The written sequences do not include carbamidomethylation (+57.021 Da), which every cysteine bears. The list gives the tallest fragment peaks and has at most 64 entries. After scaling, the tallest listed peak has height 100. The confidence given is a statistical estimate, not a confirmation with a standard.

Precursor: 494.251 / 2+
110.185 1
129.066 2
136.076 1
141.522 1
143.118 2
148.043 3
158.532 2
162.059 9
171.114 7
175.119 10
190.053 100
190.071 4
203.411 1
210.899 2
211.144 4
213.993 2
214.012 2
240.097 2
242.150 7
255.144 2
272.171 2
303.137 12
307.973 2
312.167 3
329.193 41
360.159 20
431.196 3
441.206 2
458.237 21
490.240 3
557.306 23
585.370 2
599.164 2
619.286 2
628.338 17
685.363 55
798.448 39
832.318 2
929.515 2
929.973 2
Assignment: (+42.01)-M(+15.99)LGAVEGPR (very high)
Mods: acetylation on the N-terminus and oxidation on M1
Formula: C41H70N12O14S
Bonds covered: 8 of 8
Residues the ladder does not order: none
What each peak is:
110.185 1 unassigned
129.066 2 GA internal
136.076 1 unassigned
141.522 1 unassigned
143.118 2 LG-CO internal
148.043 3 unassigned
158.532 2 unassigned
162.059 9 a1
171.114 7 LG internal
175.119 10 y1
190.053 100 b1
190.071 4 unassigned
203.411 1 unassigned
210.899 2 unassigned
211.144 4 unassigned
213.993 2 unassigned
214.012 2 unassigned
240.097 2 unassigned
242.150 7 LGA internal
255.144 2 y2-NH3
272.171 2 y2
303.137 12 b2
307.973 2 unassigned
312.167 3 y3-NH3
329.193 41 y3
360.159 20 b3
431.196 3 b4
441.206 2 y4-NH3
458.237 21 y4
490.240 3 unassigned
557.306 23 y5
585.370 2 unassigned
599.164 2 unassigned
619.286 2 unassigned
628.338 17 y6
685.363 55 y7
798.448 39 y8
832.318 2 unassigned
929.515 2 unassigned
929.973 2 unassigned

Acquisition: Organism(s): Homo sapiens. The digest was prepared with trypsin. The fragments were produced by HCD.